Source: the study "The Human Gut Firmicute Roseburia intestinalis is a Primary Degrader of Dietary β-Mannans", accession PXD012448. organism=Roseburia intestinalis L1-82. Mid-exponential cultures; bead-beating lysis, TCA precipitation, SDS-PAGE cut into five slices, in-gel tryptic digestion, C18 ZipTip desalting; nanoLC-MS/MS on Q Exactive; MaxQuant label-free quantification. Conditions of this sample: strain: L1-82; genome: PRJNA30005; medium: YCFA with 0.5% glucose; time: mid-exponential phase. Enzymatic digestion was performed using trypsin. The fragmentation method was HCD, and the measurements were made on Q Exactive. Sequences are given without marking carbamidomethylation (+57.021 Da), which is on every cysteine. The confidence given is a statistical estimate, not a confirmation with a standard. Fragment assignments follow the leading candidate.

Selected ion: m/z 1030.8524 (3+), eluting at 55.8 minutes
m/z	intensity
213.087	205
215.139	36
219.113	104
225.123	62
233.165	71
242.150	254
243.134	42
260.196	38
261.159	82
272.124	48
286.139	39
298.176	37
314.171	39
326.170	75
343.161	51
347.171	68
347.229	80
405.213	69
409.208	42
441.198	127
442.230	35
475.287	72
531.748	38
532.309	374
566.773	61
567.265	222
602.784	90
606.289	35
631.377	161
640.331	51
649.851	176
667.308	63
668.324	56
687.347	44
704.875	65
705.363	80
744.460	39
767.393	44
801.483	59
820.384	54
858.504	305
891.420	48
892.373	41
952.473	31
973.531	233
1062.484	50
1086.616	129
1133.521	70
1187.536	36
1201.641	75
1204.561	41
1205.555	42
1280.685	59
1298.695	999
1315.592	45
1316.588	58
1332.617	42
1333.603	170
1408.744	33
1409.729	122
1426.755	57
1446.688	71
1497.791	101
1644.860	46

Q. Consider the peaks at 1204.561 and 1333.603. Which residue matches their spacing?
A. The step is 129.042; glutamate (E) has residue mass 129.043 and matches it.

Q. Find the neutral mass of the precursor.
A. That works out to 3089.535 Da: (m/z − 1.00728) × 3.

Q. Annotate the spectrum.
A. y(2) +LK at 260.196, y(3) +S at 347.229, y(5) +GA at 475.287, y(6) +G at 532.309, y(7) +V at 631.377, y(8) +L at 744.460, y(9) +G at 801.483, y(10) +G at 858.504, y(11) +D at 973.531, y(12) +I at 1086.616, y(13) +D at 1201.641, y(14) +P at 1298.695, y(14) 2+ at 649.851, y(15) +Q at 1426.755, y(16) +A at 1497.791, y(17) +F at 1644.860, b(2) +IQ at 242.150, b(3) +Y at 405.213, b(6) +GGS at 606.289, b(7) +V at 705.363, b(8) +N[+0.9840] at 820.384, b(9) +A at 891.420, b(11) +GN at 1062.484, b(12) +A at 1133.521, b(13) +A at 1204.561, b(14) +E at 1333.603, b(15) +L at 1446.688, y(14)-H2O at 1280.685, y(15)-H2O at 1408.744, y(15)-NH3 at 1409.729, y(15)-H2O 2+ at 704.875, b(2)-NH3 at 225.123, b(7)-H2O at 687.347, b(13)-NH3 at 1187.536, b(14)-H2O at 1315.592, internal PD at 213.087, internal EL-CO at 215.139, internal FA at 219.113, internal LF-CO at 233.165, internal EL at 243.134, internal LF at 261.159, internal AAE at 272.124, internal VN[+0.9840]A at 286.139, internal AEL at 314.171, internal PDI at 326.170, internal VN[+0.9840]AG at 343.161, internal FAQ at 347.171, internal PDID at 441.198, b(13) M+1 at 1205.555, b(14)-H2O M+1 at 1316.588

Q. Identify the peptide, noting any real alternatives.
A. IQYGGSVN[+0.9840]AGNAAELFAQPDIDGGLVGGASLK (confidence 0.99)

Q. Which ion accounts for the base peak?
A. You are looking at y(14) at m/z 1298.695, which corresponds to the last 14 residues (PDIDGGLVGGASLK), charge 1+.